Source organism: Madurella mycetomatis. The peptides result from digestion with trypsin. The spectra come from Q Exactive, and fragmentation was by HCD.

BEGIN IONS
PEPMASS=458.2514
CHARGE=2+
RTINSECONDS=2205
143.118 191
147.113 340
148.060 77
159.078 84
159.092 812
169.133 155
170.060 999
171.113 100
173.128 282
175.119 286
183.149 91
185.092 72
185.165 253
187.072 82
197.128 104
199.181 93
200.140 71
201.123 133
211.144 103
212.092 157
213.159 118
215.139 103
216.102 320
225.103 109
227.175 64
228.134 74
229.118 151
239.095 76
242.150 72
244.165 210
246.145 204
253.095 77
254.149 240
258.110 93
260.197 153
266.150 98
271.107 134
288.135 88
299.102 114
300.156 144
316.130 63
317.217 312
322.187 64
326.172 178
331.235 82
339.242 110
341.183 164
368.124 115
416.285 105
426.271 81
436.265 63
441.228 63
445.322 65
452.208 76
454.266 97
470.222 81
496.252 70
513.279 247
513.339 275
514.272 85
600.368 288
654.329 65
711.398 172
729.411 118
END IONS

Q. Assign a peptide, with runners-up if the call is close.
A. {"WESPVGLK": 0.99}

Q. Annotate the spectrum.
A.
| m/z | ion |
|---|---|
| 147.113 | y1 |
| 260.197 | y2 |
| 317.217 | y3 |
| 416.285 | y4 |
| 513.339 | y5 |
| 600.368 | y6 |
| 729.411 | y7 |
| 316.130 | b2 |
| 711.398 | y7-H2O |
| 288.135 | a2 |
| 254.149 | int PVG |
| 341.183 | int SPVG |
| 159.092 | imm W |

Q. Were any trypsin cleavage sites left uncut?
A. Zero.

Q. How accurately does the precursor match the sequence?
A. +2.3 ppm, based on a calculated m/z of 458.2504.